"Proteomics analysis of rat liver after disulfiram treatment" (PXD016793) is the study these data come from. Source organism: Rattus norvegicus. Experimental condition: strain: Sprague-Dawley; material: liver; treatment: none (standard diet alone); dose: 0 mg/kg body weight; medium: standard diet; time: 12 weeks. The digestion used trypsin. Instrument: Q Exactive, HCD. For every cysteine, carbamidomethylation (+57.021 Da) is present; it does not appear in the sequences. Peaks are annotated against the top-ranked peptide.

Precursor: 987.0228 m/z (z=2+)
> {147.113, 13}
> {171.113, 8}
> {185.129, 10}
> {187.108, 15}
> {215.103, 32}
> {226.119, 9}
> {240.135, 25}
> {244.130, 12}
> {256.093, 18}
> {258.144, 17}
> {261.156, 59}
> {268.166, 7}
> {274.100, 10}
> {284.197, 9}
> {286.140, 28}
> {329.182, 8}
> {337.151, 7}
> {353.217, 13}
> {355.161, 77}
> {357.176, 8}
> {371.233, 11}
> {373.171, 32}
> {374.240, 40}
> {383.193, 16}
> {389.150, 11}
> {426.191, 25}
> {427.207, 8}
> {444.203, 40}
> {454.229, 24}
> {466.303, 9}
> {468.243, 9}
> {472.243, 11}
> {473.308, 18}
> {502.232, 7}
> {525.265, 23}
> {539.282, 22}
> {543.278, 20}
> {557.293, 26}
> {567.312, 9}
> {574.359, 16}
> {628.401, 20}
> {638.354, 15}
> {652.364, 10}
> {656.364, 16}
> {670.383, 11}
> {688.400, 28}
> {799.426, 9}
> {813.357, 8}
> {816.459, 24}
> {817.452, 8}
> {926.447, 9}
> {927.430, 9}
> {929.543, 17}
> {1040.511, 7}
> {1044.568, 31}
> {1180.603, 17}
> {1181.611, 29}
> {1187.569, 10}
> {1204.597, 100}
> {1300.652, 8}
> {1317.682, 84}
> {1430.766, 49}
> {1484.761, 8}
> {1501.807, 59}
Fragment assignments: 147.113 y1, 261.156 y2, 374.240 y3, 473.308 y4, 574.359 y5, 688.400 y6, 816.459 y7, 929.543 y8, 1044.568 y9, 1204.597 y10, 1317.682 y11, 1430.766 y12, 1501.807 y13, 215.103 b2, 286.140 b3, 373.171 b4, 472.243 b5, 543.278 b6, 656.364 b7, 244.130 y2-NH3, 670.383 y6-H2O, 799.426 y7-NH3, 1187.569 y10-NH3, 1300.652 y11-NH3, 355.161 b4-H2O, 454.229 b5-H2O, 525.265 b6-H2O, 638.354 b7-H2O, 187.108 a2, 258.144 a3, 171.113 int VA, 185.129 int AL, 284.197 int VAL, 329.182 int ASVA, 357.176 int DIQ, 389.150 int LCD, 502.232 int LLCD
Best match: VDASVALLCDIQNTVINK
Assignment confidence: high
Competing matches: -
Theoretical neutral mass: 1972.0299 Da; Explained intensity: 71%; Bond coverage: 16 of 17; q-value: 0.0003; Protein's organism: Rattus norvegicus; Observed mass: 1972.031 Da; Order not fixed by the main ion series: V1-D2